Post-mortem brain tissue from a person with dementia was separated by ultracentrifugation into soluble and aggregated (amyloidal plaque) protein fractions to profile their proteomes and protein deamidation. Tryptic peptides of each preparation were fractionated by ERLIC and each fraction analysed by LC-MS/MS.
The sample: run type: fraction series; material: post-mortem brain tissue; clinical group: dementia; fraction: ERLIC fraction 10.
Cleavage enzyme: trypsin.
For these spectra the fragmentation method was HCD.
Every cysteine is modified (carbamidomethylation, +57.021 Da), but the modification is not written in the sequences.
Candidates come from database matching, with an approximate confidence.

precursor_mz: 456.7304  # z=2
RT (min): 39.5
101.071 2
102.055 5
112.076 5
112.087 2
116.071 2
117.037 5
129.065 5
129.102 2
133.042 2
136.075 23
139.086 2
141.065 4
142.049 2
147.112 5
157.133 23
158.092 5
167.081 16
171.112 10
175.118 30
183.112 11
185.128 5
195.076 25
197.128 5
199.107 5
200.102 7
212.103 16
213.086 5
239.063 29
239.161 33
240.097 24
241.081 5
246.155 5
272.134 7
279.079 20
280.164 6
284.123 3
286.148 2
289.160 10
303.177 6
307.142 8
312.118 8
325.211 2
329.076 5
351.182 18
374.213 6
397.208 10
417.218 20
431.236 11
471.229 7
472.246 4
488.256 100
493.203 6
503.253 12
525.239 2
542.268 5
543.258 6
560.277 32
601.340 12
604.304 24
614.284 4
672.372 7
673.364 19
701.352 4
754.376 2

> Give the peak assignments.
y1+ +R 175.118; y2+ +N 289.160; y3+ +Q 417.218; y4+ +A 488.256; y5+ +I 601.340; y6+ +A 672.372; b2+ +[Gln->pyro-Glu]-QE 241.081; b3+ +A 312.118; y1-NH3+ 158.092; y2-NH3+ 272.134; y4-NH3+ 471.229; a2+ 213.086; a3+ 284.123; imm(Q) 101.071; imm(E) 102.055; imm(R-NH3) 112.087

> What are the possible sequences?
[Gln->pyro-Glu]-QEAIAQNR
Conf.: 99%

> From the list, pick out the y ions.
y1, y2, y3, y4, y5 and y6.

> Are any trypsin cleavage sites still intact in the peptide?
There are none.

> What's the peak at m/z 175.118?
Peak m/z 175.118 -> y1+: the last residue (R), charge 1+.